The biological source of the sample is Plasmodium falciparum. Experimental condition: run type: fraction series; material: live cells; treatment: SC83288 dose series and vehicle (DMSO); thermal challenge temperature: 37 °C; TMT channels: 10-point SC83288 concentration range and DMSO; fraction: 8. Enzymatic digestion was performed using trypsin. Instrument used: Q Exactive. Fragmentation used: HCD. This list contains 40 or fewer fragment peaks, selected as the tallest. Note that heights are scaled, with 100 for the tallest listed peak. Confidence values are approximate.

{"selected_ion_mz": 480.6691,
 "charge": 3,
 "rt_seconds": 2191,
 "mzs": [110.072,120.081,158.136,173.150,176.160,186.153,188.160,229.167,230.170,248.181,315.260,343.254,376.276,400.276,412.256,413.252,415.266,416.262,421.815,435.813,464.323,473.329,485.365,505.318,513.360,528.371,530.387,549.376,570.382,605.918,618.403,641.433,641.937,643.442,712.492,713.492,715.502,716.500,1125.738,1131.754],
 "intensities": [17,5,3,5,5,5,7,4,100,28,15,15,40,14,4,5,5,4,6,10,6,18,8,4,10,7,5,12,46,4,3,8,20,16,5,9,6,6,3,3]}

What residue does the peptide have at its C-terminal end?
Lysine [K].

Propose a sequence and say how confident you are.
(+229.16)-IGIK(+229.16)PPK(+229.16)
Assignment confidence: confident, 99%

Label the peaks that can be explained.
376.28: y1+, 473.33: y2+, 570.38: y3+, 464.32: y4++, 549.38: y6++, 343.25: b1+, 400.28: b2+, 513.36: b3+, 435.81: b4++, 315.26: a1+, 485.37: a3+, 528.37: internal GIK(+229.16), 230.17: intact tag

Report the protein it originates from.
26S proteasome regulatory subunit 4 homolog (PF3D7_1008400, Q8IJW0), residues 222 to 228; it is shared, with other genes numbering 1.

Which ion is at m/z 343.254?
At m/z 343.254 the ion is b1+, which denotes the first residue (I), charge 1+.

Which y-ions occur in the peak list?
y1, y2, y3, y4 and y6.